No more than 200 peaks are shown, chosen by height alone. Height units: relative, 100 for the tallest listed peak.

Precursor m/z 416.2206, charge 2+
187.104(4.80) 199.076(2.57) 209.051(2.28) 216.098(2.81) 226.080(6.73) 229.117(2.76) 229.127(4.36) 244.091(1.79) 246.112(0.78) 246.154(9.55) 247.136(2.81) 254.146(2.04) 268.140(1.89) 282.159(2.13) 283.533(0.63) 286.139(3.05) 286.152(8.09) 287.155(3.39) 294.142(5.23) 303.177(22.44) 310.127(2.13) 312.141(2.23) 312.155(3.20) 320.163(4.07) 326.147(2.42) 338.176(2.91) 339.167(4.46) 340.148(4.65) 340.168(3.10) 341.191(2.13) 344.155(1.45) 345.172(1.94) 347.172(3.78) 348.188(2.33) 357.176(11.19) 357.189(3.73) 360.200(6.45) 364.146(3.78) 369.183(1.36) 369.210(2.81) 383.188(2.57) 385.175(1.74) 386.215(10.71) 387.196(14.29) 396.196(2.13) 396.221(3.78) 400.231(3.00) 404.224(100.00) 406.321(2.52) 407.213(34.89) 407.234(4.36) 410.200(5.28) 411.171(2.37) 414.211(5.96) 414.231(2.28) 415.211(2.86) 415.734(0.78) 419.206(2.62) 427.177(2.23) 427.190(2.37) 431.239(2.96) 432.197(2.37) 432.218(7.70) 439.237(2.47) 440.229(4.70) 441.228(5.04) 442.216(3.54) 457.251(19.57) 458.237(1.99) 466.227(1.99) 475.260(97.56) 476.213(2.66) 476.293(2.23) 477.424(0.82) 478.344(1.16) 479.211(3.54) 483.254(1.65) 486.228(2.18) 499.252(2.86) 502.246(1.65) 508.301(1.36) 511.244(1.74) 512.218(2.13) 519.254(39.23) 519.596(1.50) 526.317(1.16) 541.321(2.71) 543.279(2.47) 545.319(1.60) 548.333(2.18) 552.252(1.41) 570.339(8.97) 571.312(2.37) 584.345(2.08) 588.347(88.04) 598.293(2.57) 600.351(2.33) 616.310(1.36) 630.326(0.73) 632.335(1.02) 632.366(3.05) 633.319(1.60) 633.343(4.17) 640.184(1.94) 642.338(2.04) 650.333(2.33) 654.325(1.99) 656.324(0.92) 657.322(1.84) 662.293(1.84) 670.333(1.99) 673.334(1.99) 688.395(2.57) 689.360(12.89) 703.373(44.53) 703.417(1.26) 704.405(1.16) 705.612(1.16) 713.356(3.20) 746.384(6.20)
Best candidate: QDLATGAR, probability 99%
Monoisotopic mass: 830.4246 Da
Precursor error: +2.4 ppm
Share of listed intensity explained: 64%
Cleavages seen: 7 of 7
Protein match: LacI-family transcriptional regulator SucR (CCNA_01195, A0A0H3C7J3)
Position in protein: 305-312
Protein's organism: Caulobacter vibrioides
Observed mass: 830.427 Da
Residues the ladder does not order: none
Assignments: a2 (216.098), b2-H2O (226.080), int DL (229.117), y2-NH3 (229.127), b2 (244.091), y2 (246.154), y3-NH3 (286.152), y3-NH3 isotope (287.155), y3 (303.177), b3-H2O (339.167), b3-NH3 (340.148), b3 (357.176), y4-H2O (386.215), y4-NH3 (387.196), y4 (404.224), precursor-H2O²⁺ (407.213), b4-H2O (410.200), y5-H2O (457.251), y5-NH3 (458.237), y5 (475.260), b5-H2O (511.244), y6-H2O (570.339), y6-NH3 (571.312), y6 (588.347), b7 (657.322), y7 (703.373)
Likely also present: SGGLSADAR/2 at m/z 417.21, with y4 (432.218), y5 (519.254), y6 (632.335), y7 (689.360)

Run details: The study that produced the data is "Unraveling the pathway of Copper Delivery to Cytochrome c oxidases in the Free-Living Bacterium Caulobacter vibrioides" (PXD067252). The sample derives from Caulobacter vibrioides NA1000. Sample conditions: strain: NA1000; material: whole cells. Digestion was done with trypsin. The peptides were measured on timsTOF Pro.